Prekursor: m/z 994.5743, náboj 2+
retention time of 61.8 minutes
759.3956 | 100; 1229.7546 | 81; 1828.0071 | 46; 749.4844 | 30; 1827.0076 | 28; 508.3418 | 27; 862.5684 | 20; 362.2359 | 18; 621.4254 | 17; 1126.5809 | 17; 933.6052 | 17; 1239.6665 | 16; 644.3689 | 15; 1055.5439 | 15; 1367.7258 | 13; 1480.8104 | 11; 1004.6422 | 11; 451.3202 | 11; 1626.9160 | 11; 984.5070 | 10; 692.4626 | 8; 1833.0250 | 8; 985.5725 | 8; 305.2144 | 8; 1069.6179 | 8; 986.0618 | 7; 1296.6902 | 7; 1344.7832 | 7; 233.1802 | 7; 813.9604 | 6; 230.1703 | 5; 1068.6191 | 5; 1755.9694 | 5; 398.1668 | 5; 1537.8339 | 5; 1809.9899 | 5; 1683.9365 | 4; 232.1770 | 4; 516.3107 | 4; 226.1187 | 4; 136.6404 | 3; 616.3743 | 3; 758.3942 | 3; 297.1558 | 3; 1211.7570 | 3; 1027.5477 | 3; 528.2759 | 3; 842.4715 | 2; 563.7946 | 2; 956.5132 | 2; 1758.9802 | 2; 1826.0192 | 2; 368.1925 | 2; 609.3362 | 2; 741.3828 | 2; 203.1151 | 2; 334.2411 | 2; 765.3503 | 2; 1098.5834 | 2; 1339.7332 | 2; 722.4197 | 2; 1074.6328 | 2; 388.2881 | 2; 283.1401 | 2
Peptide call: [TMTpro]-GPGQDPQAALGALGK[TMTpro] - 0.99
Formula: C75[13C]14H148N20[15N]4O26
Theoretical neutral mass: 1987.1348 Da
Mass error: -0.4 ppm
Explained intensity: 77%
Backbone bonds with an ion: 12 of 14
Source protein: Valine--tRNA ligase (Vars1, Q9Z1Q9)
Position in protein: 123-137
Organism: Mus musculus
Measured neutral mass: 1987.134 Da
Order not shown by the fragments: P2-G3, P6-Q7
Fragment ions: b5 at 759.40 | y10 at 1229.75 | y5 at 749.48 | y2 at 508.34 | y6 at 862.57 | b1 at 362.24 | y3 at 621.43 | b9 at 1126.58 | y7 at 933.61 | b10 at 1239.67 | b4 at 644.37 | b8 at 1055.54 | b12 at 1367.73 | b13 at 1480.81 | y8 at 1004.64 | y1 at 451.32 | y14 at 1626.92 | b7 at 984.51 | y4 at 692.46 | p-H2O^2 at 985.57 | whole tag at 305.21 | p-NH3^2 at 986.06 | b11 at 1296.69 | y11 at 1344.78 | y14^2 at 813.96 | PGQD internal at 398.17 | b14 at 1537.83 | b3 at 516.31 | PQ internal at 226.12 | a4 at 616.37 | PQA internal at 297.16 | a8 at 1027.55 | a7 at 956.51 | PQAA internal at 368.19 | b5-H2O at 741.38 | a1 at 334.24 | a9 at 1098.58 | a12 at 1339.73 | PGQ internal at 283.14

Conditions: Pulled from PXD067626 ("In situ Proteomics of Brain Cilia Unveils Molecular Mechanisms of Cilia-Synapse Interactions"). Taxonomy: Mus musculus. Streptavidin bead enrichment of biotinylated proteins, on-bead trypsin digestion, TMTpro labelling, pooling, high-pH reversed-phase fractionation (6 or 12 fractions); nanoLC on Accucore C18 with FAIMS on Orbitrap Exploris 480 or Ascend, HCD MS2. Sample details: extract: streptavidin-enriched biotinylated proteins; fraction: fraction 8. Proteolysis was carried out with trypsin. Fragmentation | HCD.